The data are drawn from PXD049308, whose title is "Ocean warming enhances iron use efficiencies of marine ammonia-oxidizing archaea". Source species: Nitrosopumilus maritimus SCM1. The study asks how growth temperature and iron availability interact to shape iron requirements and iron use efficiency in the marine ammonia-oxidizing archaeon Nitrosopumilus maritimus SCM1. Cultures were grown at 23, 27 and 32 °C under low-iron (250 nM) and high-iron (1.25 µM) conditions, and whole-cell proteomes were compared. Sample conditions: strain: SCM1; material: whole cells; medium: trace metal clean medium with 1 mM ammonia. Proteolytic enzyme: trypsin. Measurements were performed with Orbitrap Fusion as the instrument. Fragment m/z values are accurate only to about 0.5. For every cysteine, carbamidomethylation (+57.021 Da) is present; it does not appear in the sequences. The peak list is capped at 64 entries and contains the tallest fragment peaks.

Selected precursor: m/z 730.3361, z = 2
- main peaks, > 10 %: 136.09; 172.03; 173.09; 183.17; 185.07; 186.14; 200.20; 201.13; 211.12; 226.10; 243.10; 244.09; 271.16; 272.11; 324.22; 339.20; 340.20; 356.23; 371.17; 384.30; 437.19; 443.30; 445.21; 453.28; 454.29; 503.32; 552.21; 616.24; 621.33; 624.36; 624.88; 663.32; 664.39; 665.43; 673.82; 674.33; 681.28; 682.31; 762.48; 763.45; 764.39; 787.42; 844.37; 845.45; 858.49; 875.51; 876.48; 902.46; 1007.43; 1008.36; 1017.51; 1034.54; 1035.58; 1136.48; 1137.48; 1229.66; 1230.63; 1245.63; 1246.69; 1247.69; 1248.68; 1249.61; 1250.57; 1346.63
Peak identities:
* 437.19 = y3 +MMR
* 552.21 = y4 +D
* 681.28 = y5 +E
* 844.37 = y6 +Y
* 1007.43 = y7 +Y
* 1136.48 = y8 +E
* 1249.61 = y9 +L
* 1346.63 = y10 +P
* 673.82 = y10(2+)
* 211.12 = b2 +LP
* 324.22 = b3 +L
* 453.28 = b4 +E
* 663.32 = y5-18
* 183.17 = a2
* 616.24 = b5 or y9-18(2+)
* 136.09 = immonium Y
* 682.31 = y5 isotope
* 845.45 = y6 isotope
* 1008.36 = y7 isotope
* 1137.48 = y8 isotope
* 1250.57 = y9 isotope
Assignment: LPLEYYEDMMR, 99%
Mods: none | Molecular formula: C65H98N14O20S2 | Monoisotopic mass: 1458.6523 Da | Precursor error: +3.6 ppm | Explained intensity: 46% | Cleavages seen: 8 of 10 | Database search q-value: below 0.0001 | Measured neutral mass: 1458.658 Da